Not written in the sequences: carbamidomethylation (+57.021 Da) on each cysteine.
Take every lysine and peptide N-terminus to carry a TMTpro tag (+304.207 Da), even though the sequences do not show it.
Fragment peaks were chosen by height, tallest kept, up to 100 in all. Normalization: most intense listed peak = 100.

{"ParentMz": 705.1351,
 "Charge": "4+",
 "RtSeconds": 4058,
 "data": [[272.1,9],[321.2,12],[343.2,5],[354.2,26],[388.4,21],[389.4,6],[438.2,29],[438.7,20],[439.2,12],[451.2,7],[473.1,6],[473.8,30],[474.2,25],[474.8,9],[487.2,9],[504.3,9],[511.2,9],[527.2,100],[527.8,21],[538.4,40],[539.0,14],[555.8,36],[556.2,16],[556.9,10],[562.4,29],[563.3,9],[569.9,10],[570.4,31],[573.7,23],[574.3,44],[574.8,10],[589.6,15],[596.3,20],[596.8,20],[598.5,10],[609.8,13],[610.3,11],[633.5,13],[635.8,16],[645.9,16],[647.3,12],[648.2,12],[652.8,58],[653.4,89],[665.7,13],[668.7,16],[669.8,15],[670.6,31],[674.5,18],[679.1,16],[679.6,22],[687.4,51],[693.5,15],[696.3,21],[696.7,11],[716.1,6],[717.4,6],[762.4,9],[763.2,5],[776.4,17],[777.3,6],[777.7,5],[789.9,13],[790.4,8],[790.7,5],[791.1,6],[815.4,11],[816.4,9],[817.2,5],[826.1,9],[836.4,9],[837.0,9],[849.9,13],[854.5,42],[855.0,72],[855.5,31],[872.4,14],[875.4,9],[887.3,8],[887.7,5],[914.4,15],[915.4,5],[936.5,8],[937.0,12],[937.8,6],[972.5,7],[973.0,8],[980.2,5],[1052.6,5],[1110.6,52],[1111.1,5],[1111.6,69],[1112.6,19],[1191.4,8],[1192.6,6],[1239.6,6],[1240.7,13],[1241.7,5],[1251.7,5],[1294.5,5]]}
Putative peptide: AEAAEVAEAKEPVVVEDEAPR - 0.90
PTMs: only the fixed ones
Calculated monoisotopic mass: 2816.5053 Da
Matched intensity: 20%
Bonds covered: 13 of 20
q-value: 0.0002
Fragment assignments: y2 at 272.1, y3 at 343.2, y6 at 716.1, y7 at 815.4, y8 at 914.4, y10 at 1110.6, y10^2 at 555.8, y11 at 1239.6, y12^2 at 836.4, y13^2 at 872.4, y14^2 at 937.0, b4 at 647.3, b5 at 776.4, b6 at 875.4, b8^2 at 538.4, b10^2 at 789.9, b11^2 at 855.0, b2-H2O at 487.2, b5 M+1 at 777.3, y8 M+1 at 915.4

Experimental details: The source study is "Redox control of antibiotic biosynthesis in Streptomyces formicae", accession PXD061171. The sample was prepared from Streptomyces formicae. enzyme=trypsin. Acquisition details: instrument Orbitrap Eclipse, fragmentation CID. Fragment masses are of low resolution, good to about 0.5 m/z.